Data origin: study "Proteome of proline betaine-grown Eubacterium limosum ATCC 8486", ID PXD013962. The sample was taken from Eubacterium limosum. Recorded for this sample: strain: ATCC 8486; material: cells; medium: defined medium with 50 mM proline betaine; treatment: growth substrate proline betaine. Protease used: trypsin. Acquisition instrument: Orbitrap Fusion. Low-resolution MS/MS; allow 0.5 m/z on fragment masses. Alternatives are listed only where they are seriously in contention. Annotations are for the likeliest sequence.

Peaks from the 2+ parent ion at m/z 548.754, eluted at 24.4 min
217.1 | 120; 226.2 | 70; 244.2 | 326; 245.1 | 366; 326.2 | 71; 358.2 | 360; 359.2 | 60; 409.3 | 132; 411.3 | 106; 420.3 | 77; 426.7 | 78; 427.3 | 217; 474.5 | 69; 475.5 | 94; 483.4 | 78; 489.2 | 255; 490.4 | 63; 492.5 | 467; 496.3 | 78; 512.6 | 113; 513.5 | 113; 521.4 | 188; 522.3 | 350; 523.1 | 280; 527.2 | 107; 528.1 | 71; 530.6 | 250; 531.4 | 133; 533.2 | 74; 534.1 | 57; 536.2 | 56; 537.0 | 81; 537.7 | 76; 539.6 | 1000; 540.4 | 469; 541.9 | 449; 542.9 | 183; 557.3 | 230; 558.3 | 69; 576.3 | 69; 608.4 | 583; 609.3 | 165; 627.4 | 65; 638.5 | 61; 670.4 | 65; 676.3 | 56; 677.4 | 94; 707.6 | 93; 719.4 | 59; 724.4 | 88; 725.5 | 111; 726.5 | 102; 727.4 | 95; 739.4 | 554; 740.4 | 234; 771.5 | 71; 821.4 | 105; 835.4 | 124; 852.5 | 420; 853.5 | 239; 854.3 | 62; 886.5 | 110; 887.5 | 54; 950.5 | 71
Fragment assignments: y3 at 420.3, y4 at 521.4, y5 at 608.4, y6 at 739.4, y7 at 852.5, y7^2+ at 426.7, b2 at 245.1, b3 at 358.2, b4 at 489.2, b5 at 576.3, b6 at 677.4, b8 at 950.5, y7-NH3 at 835.4, a2 at 217.1, precursor-H2O^2+ at 539.6, b3 13C at 359.2, b4 13C at 490.4, y5 13C at 609.3, y6 13C at 740.4, y7 13C at 853.5
Best match: DELMSTC[Carbamidomethyl]LK
Confidence in the match: 0.99
Mods: carbamidomethylation on C7 | Formula: C44H77N11O17S2 | Calculated mass: 1095.4940 Da | Backbone bonds with an ion: 6 of 8 | Measured neutral mass: 1095.493 Da